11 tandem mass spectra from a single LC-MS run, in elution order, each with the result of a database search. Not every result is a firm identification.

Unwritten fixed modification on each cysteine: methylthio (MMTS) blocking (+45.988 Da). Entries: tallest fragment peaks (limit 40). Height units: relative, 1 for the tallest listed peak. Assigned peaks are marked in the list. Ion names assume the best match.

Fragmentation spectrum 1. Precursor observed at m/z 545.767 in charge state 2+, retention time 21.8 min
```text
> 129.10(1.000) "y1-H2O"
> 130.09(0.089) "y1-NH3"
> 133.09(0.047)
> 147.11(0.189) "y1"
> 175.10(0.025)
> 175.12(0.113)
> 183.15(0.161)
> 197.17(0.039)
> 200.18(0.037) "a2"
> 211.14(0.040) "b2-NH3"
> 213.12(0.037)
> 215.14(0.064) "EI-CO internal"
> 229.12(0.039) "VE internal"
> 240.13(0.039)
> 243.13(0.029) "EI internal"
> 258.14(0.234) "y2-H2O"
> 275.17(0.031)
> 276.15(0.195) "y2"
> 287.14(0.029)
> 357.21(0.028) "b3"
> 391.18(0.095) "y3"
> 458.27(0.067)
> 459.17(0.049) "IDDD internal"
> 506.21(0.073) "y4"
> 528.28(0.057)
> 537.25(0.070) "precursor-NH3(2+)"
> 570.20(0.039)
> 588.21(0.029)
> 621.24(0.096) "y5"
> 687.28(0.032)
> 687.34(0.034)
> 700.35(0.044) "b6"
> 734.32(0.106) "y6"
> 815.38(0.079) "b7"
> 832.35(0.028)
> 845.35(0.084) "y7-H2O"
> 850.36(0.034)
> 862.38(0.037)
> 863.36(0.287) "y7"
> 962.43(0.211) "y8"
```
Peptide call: KVEIDDDQ[+0.9840]K (confidence 0.99)
Mods: deamidation on Q8
Monoisotopic mass: 1089.5190 Da

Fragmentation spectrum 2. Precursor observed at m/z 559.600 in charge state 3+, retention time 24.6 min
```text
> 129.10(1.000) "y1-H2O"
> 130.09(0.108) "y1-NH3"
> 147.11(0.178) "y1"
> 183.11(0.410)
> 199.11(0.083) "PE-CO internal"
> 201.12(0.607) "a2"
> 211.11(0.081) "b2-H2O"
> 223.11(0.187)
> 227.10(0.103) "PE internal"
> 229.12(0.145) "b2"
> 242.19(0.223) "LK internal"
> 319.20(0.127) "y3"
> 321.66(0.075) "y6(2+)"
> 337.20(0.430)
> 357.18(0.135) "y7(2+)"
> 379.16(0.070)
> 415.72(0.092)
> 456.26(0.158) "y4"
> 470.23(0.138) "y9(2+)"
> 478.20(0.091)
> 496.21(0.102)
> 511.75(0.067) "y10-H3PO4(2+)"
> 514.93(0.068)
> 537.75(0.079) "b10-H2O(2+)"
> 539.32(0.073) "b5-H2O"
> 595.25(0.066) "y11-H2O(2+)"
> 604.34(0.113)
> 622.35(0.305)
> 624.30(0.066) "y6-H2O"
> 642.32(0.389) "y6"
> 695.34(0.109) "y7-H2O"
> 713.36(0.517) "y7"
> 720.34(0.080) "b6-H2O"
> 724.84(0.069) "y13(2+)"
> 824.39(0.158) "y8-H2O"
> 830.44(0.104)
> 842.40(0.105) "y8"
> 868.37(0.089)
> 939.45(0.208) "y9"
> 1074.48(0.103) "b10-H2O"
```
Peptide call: EVLKST[+79.9663]PEAGEHTAK (confidence 0.85); or EVLKS[+79.9663]TPEAGEHTAK (confidence 0.15)
Mods: phosphorylation on T6
Monoisotopic mass: 1675.7818 Da

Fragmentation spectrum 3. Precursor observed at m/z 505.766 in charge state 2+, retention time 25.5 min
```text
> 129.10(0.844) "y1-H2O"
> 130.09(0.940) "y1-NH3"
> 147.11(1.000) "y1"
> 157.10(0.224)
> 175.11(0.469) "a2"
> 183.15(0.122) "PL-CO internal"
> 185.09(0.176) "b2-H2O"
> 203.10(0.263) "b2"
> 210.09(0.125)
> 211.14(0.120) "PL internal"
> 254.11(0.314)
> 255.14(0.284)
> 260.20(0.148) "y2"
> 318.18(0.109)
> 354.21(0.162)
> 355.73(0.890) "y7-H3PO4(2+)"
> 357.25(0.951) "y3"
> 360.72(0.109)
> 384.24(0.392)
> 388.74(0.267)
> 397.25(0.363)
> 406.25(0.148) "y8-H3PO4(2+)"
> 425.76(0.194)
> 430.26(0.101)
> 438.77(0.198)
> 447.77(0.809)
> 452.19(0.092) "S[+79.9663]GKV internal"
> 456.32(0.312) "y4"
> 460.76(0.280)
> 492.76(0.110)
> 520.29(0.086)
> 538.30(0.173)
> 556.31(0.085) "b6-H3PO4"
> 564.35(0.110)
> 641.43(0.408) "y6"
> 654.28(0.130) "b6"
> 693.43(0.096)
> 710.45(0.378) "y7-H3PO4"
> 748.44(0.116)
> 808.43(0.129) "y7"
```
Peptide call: TTS[+79.9663]GKVPLK (confidence 0.99)
Mods: phosphorylation on S3
Monoisotopic mass: 1009.5209 Da

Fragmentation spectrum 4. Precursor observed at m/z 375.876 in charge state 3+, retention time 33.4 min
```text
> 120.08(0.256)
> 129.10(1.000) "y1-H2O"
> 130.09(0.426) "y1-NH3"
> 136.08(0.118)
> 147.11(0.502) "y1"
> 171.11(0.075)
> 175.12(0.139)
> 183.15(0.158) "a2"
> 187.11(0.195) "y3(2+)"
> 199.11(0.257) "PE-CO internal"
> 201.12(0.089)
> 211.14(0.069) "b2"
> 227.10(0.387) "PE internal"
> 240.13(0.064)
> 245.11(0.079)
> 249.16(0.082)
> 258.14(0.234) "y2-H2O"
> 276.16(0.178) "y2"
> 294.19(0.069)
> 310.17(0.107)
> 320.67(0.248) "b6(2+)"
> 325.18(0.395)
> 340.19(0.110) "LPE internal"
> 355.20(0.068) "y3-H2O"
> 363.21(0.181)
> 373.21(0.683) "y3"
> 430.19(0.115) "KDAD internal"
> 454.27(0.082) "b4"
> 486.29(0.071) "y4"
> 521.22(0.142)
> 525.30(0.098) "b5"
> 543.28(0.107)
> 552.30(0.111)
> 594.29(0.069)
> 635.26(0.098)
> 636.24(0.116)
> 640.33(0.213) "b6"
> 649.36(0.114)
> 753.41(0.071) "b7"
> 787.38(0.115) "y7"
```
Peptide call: PLKDADLPEK (confidence 0.99)
Mods: none
Monoisotopic mass: 1124.6077 Da

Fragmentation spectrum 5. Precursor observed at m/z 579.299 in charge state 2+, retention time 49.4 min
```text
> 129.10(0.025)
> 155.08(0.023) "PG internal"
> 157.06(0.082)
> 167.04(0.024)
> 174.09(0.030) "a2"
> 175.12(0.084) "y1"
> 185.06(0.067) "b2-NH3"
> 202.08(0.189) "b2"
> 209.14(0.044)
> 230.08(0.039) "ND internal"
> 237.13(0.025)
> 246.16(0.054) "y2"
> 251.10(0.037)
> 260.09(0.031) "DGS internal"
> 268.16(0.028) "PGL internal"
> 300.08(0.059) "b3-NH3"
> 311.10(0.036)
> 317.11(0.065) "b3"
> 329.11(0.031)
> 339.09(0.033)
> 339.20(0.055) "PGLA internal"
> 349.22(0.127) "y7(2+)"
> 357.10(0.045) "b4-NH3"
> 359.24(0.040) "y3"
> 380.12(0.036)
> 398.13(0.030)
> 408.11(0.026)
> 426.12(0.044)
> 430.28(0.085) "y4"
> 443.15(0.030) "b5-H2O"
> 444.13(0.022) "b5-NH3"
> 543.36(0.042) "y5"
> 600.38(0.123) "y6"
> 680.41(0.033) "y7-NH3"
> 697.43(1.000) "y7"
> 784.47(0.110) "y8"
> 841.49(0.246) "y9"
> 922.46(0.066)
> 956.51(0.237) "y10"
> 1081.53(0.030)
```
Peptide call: SNDGSPGLAIAR (confidence 0.99)
Mods: none
Monoisotopic mass: 1156.5836 Da

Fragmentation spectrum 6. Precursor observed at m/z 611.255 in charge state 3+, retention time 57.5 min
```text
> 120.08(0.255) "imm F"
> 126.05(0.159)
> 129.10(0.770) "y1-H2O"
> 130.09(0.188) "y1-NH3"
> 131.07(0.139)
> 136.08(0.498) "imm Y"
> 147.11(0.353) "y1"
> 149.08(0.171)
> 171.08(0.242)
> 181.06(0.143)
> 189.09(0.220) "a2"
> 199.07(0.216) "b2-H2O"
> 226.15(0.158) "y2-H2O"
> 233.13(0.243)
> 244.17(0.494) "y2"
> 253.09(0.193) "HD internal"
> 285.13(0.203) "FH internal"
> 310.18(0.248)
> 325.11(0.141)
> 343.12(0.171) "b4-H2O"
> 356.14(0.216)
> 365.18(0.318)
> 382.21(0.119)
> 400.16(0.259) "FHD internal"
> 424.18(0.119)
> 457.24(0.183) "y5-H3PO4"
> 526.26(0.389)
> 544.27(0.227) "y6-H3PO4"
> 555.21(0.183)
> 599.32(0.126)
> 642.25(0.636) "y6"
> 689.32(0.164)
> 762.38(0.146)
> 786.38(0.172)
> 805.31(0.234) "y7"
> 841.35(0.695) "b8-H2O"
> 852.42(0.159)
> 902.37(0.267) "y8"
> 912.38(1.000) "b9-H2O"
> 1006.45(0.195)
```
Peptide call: ESGSVFHDAPYSGSS[+79.9663]PK (confidence 0.65); or ESGSVFHDAPYSGS[+79.9663]SPK (confidence 0.25)

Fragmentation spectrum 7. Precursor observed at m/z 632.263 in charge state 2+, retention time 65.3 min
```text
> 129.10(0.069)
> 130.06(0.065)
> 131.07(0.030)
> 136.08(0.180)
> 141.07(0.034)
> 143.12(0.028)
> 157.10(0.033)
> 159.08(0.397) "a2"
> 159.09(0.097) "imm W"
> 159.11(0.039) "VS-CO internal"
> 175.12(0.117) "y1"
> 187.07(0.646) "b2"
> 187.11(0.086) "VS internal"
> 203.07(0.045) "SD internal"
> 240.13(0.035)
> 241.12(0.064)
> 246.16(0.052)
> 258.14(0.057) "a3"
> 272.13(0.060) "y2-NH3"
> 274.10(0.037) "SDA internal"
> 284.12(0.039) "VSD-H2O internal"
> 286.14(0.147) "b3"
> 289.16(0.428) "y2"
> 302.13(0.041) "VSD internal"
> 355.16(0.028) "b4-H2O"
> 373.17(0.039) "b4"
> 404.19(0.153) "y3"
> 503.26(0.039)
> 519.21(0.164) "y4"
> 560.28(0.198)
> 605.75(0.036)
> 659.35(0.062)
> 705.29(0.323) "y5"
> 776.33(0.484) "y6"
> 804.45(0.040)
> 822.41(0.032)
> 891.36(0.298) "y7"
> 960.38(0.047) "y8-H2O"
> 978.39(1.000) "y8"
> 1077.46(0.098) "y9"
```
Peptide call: DAVSDAWDDNR (confidence 0.99)
Mods: none
Monoisotopic mass: 1262.5164 Da

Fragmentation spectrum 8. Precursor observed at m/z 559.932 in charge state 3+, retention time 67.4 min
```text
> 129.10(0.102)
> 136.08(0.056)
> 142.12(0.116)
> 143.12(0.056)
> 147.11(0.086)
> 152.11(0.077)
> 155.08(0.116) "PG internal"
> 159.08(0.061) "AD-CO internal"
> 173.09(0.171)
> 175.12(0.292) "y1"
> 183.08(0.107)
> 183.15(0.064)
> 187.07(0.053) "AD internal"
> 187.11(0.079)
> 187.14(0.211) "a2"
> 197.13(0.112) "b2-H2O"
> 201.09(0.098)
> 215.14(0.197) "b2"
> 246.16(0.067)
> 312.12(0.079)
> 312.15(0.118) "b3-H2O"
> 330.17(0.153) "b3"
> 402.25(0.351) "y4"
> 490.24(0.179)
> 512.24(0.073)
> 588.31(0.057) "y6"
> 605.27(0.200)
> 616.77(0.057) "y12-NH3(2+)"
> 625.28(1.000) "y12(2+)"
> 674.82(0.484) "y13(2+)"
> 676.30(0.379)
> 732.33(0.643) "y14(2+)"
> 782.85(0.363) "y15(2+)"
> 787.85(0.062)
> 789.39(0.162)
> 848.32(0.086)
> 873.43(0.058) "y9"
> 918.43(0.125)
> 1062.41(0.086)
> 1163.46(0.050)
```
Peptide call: LTDVPEQPGMADGGLR with a sodium ion in place of a proton (+21.982 Da) (unlocalised) (confidence 0.90)

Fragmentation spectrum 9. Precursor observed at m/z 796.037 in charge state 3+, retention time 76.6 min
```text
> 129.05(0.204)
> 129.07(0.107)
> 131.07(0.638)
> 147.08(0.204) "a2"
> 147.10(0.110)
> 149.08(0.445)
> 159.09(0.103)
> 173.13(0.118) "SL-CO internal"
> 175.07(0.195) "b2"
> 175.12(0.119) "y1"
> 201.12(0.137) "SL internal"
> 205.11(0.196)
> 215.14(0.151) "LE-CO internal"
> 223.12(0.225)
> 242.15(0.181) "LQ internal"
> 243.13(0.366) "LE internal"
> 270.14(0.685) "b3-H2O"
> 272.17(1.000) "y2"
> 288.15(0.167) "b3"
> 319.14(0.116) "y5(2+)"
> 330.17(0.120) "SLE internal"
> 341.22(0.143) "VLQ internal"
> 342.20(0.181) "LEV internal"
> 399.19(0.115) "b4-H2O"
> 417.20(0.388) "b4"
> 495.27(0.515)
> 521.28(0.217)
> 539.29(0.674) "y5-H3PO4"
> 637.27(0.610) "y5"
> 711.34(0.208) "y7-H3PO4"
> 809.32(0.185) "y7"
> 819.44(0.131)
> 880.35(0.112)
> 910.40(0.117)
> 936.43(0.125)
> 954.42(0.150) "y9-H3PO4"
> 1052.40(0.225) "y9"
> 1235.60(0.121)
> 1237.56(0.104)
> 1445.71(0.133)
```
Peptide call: SSLEVLQIHNNVNEGDPTS[+79.9663]PR (confidence 0.85); or SSLEVLQIHNNVNEGDPT[+79.9663]SPR (confidence 0.05)
Mods: phosphorylation on S19
Monoisotopic mass: 2385.0962 Da

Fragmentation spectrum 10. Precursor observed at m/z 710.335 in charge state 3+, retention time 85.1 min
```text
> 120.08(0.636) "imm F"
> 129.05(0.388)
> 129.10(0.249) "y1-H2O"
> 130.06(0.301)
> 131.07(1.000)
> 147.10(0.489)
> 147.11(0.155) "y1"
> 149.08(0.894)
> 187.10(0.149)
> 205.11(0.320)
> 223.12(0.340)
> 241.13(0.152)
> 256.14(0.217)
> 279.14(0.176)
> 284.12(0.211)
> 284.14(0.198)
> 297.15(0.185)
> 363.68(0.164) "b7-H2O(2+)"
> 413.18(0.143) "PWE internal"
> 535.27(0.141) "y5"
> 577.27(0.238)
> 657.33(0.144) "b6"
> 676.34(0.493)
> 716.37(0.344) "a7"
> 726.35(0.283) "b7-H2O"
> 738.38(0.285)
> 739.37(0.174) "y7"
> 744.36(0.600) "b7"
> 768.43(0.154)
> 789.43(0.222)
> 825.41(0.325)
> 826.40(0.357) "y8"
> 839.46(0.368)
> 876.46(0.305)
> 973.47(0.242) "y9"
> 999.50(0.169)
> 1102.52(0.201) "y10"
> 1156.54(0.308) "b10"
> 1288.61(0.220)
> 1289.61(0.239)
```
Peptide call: STRPSQSPWEFSGFSN[+0.9840]SVK (confidence 0.85)
Mods: deamidation on N16
Monoisotopic mass: 2127.9861 Da

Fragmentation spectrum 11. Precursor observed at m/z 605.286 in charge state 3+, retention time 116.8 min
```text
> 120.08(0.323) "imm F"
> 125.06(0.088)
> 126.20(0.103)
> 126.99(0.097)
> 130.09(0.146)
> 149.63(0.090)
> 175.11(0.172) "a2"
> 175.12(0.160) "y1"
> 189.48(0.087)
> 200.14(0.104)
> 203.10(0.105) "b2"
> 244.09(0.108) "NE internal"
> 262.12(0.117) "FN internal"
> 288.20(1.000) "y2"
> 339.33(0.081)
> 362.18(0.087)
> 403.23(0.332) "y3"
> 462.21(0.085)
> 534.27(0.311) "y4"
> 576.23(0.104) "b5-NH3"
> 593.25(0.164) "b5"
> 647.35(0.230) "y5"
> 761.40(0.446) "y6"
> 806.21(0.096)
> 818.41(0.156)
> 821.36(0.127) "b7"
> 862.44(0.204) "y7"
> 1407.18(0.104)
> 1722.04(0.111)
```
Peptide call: TTFNEIDMTNLMDLR (confidence 0.99)
Mods: none
Monoisotopic mass: 1812.8386 Da

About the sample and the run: Sampled organism(s): Marchantia polymorpha. Enzymatic digestion was performed using trypsin. Instrument and fragmentation method: Orbitrap Exploris 480, HCD.